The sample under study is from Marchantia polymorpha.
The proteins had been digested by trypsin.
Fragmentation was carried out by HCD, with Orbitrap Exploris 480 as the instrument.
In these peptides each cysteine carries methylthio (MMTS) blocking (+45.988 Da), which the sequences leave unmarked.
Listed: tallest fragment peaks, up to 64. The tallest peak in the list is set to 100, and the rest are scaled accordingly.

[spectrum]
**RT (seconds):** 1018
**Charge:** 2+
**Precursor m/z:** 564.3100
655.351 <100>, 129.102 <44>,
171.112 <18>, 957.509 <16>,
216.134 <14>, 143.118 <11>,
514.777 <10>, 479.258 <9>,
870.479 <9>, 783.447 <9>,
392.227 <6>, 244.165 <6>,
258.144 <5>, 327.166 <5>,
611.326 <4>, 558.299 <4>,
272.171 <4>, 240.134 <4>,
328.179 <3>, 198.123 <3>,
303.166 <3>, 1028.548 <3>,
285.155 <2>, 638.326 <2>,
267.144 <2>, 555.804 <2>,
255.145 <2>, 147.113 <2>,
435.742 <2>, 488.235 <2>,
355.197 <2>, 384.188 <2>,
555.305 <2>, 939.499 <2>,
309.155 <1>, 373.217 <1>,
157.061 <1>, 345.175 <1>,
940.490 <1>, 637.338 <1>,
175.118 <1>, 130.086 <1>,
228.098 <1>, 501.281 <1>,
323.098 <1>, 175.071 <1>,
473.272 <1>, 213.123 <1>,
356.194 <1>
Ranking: {"VASSKPGQTPR": 0.99}
PTMs: none; Elemental formula: C47H82N16O16; Share of listed intensity explained: 80%; Bonds covered: 10 of 10; Neutral mass: 1126.605 Da; Termini: one end was not made by the enzyme; Residues the ladder does not order: none
Fragment assignments:
* 143.118 = a2
* 157.061 = int(SS-H2O)
* 171.112 = b2
* 175.071 = int(SS)
* 175.118 = y1
* 198.123 = int(SK-H2O)
* 216.134 = int(SK)
* 240.134 = b3-H2O
* 255.145 = y2-NH3
* 258.144 = b3
* 272.171 = y2
* 285.155 = int(SSK-H2O)
* 303.166 = int(SSK)
* 327.166 = b4-H2O
* 328.179 = y6²⁺
* 345.175 = b4
* 356.194 = y3-NH3
* 373.217 = y3
* 384.188 = int(PGQT)
* 392.227 = y7²⁺
* 435.742 = y8²⁺
* 473.272 = b5
* 479.258 = y9²⁺
* 501.281 = y4
* 514.777 = y10²⁺
* 555.305 = precursor-H2O²⁺
* 555.804 = precursor-H2O²⁺ isotope
* 558.299 = y5
* 637.338 = y6-H2O
* 638.326 = y6-NH3
* 655.351 = y6
* 783.447 = y7
* 870.479 = y8
* 939.499 = y9-H2O
* 940.490 = y9-NH3
* 957.509 = y9
* 1028.548 = y10